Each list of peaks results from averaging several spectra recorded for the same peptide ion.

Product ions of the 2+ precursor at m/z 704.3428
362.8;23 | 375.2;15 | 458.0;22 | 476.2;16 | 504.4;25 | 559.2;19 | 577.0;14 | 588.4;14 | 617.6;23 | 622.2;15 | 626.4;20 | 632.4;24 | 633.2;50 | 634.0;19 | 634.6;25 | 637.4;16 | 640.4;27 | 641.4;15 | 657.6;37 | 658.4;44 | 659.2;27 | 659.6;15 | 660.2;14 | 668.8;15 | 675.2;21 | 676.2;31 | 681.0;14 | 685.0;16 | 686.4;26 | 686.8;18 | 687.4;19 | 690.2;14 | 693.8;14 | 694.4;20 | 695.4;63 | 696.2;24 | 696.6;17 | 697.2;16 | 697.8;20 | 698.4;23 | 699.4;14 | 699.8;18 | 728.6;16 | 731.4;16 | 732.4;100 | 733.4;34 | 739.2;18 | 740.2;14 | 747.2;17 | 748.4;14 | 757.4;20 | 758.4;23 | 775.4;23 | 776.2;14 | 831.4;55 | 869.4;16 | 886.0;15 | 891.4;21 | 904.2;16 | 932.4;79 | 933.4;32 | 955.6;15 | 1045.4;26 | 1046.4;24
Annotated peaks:
375.2: y3
633.2: y5
732.4: y6
831.4: y7
932.4: y8
1045.4: y9
476.2: b5
676.2: b7
775.4: b8
559.2: b6-H2O
757.4: b8-H2O
695.4: precursor-H2O²⁺
733.4: y6 iso1
933.4: y8 iso1
Best hit: SSGMLTVVEEEAR, 0.99
Cleavages seen: 6 of 12

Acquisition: Species of origin: Danio rerio. Fragmented by CID. Expect fragment mass errors of up to 0.5 m/z.